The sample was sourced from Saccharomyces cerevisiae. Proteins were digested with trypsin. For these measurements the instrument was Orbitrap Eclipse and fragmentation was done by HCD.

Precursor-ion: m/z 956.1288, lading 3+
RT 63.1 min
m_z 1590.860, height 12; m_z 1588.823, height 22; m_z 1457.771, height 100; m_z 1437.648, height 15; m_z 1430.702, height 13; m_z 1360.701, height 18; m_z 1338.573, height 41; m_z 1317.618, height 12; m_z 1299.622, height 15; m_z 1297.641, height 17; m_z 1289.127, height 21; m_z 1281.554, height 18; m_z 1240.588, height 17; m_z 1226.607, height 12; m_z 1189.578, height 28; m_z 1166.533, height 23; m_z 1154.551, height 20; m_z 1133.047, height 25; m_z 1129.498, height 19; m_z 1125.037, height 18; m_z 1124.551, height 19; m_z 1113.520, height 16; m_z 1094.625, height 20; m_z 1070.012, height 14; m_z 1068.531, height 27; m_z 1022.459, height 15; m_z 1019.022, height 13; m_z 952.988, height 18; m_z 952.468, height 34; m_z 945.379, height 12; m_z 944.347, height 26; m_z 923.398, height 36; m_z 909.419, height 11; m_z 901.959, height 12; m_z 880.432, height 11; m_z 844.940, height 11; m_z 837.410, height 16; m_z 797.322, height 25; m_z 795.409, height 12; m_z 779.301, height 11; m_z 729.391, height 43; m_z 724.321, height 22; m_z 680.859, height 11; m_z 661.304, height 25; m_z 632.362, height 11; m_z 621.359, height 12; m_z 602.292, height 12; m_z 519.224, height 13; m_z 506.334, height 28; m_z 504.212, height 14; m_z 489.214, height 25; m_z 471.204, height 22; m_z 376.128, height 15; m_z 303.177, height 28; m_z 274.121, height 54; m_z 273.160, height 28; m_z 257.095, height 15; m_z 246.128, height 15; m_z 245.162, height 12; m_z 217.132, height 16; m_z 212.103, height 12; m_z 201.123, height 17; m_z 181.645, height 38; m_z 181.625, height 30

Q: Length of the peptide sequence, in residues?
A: 24 amino acid residues.

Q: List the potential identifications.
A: LC[+57.0215]NTLETMTDVMPHEVNFIDLFVK [very strong, 99%]

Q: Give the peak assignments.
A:
a2: 246.13
b2: 274.12
int(C[+57.0215]NT): 376.13
b4-H2O: 471.20
b4: 489.21
y4: 506.33
b5: 602.29
y5: 621.36
y11^2: 680.86
y12^2: 729.39
y15^2: 901.96
y16^2: 952.47
y18^2: 1068.53
y9: 1094.63
y19-NH3^2: 1124.55
y19^2: 1133.05
y20^2: 1189.58
y11: 1360.70
y12: 1457.77
y13: 1588.82
Looks chimeric with: EGSTPTAGILMTTGIVGDGSVFDWGDQR, 3+, precursor 956.46. Ions: y2 303.18, y5 661.30, y7 923.40, y8 1022.46, y11 1281.55, y12 1338.57